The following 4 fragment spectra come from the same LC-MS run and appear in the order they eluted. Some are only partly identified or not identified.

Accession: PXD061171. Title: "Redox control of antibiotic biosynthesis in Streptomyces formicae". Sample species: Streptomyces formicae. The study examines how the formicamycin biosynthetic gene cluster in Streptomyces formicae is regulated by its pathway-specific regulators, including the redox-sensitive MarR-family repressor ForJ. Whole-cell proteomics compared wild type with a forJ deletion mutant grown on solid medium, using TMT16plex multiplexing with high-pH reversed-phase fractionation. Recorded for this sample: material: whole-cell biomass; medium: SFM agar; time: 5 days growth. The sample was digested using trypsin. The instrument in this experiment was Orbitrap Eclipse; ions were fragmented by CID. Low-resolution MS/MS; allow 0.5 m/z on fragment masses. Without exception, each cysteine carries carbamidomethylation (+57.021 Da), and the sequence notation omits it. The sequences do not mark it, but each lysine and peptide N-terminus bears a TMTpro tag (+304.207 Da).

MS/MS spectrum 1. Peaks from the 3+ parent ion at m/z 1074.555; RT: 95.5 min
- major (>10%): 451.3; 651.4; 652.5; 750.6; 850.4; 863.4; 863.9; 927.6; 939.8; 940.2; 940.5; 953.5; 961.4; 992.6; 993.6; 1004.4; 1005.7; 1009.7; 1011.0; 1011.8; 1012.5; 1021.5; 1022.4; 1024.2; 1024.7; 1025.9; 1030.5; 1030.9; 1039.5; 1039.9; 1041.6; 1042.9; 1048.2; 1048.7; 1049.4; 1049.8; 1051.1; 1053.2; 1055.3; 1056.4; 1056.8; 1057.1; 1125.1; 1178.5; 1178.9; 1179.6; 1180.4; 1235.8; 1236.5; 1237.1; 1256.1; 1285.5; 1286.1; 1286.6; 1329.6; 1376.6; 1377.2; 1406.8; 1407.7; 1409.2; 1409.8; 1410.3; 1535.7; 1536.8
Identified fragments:
| m/z | ion |
|---|---|
| 451.3 | y1 |
| 651.4 | y3 |
| 652.5 | y3 isotope |
| 750.6 | y4 |
| 850.4 | b12 2+ |
| 863.4 | b5 or y5 |
| 992.6 | y6 |
| 993.6 | y6 isotope |
| 1049.8 | y7 |
| 1178.5 | b8 |
| 1179.6 | y18 2+ or b18 2+ |
| 1236.5 | y19 2+ or b19 2+ |
| 1286.1 | b20 2+ |
| 1376.6 | y10-H2O or b22-H2O 2+ |
| 1406.8 | b10 |
| 1407.7 | b10 isotope |
| 1535.7 | b11 |
| 1536.8 | b11 isotope |
Possible identities:
1. CLTAISDIEVEYQDDDGELVSLK isolated at M+1 (very likely)
Formula: C127[13C]14H228N28[15N]4O50S
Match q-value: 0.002

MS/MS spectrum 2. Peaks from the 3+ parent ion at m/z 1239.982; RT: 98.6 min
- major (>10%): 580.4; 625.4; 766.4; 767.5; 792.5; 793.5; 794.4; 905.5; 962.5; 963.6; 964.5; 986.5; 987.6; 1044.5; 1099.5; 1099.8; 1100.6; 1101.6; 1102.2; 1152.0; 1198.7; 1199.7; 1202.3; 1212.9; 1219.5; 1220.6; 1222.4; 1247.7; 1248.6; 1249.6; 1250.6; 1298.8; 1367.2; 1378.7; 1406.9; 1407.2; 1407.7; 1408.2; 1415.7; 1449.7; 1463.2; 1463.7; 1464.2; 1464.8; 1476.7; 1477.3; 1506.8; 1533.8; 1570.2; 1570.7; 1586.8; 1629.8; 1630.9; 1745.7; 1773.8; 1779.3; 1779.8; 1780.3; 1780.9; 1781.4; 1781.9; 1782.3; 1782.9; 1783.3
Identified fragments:
| m/z | ion |
|---|---|
| 580.4 | y2 |
| 625.4 | a3 |
| 766.4 | b4 |
| 792.5 | y4 |
| 905.5 | y5 |
| 962.5 | y6 |
| 963.6 | y6 isotope |
| 964.5 | y15 2+ |
| 986.5 | b6 |
| 1044.5 | y16 2+ |
| 1100.6 | b8 |
| 1101.6 | b8 isotope |
| 1152.0 | y18 2+ or b19-H2O 2+ |
| 1198.7 | y8 |
| 1199.7 | y8 isotope |
| 1247.7 | b9 |
| 1248.6 | b9 isotope |
| 1406.9 | b24 2+ |
| 1415.7 | b11 |
| 1463.7 | b25 2+ |
| 1629.8 | b13 |
| 1630.9 | b13 isotope |
Possible identities:
1. SNFLGYGGFPATICTSVN[Deamidated]EVVVHGIPDEK isolated at M+1 (toss-up)
2. SNFLGYGGFPATICTSVNEVVVHGIPDEK isolated at M+2 (long shot)
3. SN[Deamidated]FLGYGGFPATICTSVNEVVVHGIPDEK isolated at M+1 (long shot)
The extra dalton could be deamidation or an isotope peak.

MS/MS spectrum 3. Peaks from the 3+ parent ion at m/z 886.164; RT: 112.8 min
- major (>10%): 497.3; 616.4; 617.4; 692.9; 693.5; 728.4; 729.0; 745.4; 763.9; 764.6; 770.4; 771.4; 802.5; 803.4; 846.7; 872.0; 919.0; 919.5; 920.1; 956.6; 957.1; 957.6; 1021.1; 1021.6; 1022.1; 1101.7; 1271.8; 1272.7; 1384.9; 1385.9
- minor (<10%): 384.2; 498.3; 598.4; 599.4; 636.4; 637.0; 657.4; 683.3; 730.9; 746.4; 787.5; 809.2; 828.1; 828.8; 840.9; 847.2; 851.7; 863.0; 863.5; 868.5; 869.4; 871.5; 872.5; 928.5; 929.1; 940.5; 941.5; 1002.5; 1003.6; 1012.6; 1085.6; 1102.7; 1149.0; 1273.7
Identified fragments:
| m/z | ion |
|---|---|
| 598.4 | y6-H2O |
| 616.4 | y6 |
| 617.4 | y6 isotope |
| 636.4 | b10 2+ |
| 728.4 | b12 2+ or y7-NH3 |
| 745.4 | y7 |
| 746.4 | y7 isotope |
| 763.9 | b13 2+ |
| 802.5 | b5 or y8 |
| 828.1 | b14 2+ |
| 872.0 | b15 2+ |
| 919.0 | b16-H2O 2+ or y19-H2O 2+ |
| 928.5 | b16 2+ |
| 956.6 | b17 2+ |
| 1021.1 | b18 2+ |
| 1101.7 | b8 |
| 1102.7 | b8 isotope |
| 1271.8 | b10 |
| 1384.9 | b11 |
| 1385.9 | y14 |
Possible identities:
1. LVDIGEAVGIIAAQSIGEPGTQLT (very likely)
Formula: C111[13C]7H199N27[15N]2O39
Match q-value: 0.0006

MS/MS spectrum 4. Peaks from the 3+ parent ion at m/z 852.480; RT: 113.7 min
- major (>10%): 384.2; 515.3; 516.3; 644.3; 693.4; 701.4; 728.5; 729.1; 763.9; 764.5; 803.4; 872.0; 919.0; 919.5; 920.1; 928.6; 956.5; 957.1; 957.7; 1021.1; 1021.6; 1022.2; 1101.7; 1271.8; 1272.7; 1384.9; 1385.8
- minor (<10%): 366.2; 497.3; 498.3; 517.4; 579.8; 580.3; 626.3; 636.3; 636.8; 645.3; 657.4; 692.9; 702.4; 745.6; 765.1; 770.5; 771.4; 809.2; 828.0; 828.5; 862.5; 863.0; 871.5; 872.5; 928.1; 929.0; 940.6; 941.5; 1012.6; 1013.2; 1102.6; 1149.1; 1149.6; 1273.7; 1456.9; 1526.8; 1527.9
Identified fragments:
| m/z | ion |
|---|---|
| 497.3 | y5-H2O |
| 515.3 | y5 |
| 516.3 | y5 isotope |
| 626.3 | y6-H2O |
| 644.3 | y6 |
| 645.3 | y6 isotope |
| 692.9 | b11 2+ |
| 701.4 | y7 |
| 702.4 | y7 isotope |
| 728.5 | b12 2+ |
| 745.6 | b4 |
| 764.5 | b13 2+ |
| 828.0 | b14 2+ |
| 862.5 | b15-H2O 2+ |
| 872.0 | b15 2+ |
| 919.0 | b16-H2O 2+ |
| 928.1 | b16 2+ |
| 956.5 | b17 2+ |
| 1021.1 | b18 2+ |
| 1101.7 | b8 |
| 1102.6 | b8 isotope |
| 1271.8 | b10 |
| 1384.9 | b11 |
| 1385.8 | b11 isotope |
| 1526.8 | b13 |
| 1527.9 | b13 isotope |
Possible identities:
1. LVDIGEAVGIIAAQSIGEPGTQL (very likely)
Formula: C107[13C]7H192N26[15N]2O37
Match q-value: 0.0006